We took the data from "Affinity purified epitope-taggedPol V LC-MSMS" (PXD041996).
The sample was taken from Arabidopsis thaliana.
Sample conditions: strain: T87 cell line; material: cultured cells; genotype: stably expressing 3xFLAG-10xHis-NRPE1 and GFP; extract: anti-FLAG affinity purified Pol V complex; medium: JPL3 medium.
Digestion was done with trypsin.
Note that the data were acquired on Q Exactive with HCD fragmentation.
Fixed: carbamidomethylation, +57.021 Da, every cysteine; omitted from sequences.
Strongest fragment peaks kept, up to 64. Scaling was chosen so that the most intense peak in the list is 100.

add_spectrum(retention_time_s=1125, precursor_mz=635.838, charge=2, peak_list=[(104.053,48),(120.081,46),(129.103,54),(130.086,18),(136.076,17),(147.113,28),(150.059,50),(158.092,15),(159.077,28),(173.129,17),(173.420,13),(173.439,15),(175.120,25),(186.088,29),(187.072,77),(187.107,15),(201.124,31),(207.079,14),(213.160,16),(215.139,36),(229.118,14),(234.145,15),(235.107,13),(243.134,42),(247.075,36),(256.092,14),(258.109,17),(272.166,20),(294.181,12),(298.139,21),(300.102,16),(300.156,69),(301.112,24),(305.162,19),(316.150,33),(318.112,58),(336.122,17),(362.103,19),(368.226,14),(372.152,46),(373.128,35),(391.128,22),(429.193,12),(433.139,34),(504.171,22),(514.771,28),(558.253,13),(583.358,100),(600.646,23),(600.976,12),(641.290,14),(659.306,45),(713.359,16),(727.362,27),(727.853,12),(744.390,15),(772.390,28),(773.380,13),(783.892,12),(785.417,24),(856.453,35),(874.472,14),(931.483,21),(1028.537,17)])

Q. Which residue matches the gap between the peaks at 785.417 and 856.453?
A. The spacing comes out at 71.036. That corresponds to alanine (A), residue mass 71.037.

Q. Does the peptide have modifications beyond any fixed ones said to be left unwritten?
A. Nope.

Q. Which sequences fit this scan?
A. LSDVASDPTLPR
Confidence: high
Other contenders: none in contention

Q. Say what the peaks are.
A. 158.092 y1-NH3, 173.129 a2, 175.120 y1, 201.124 b2, 298.139 b3-H2O, 316.150 b3, 368.226 y3-NH3, 583.358 y5, 785.417 y7, 856.453 y8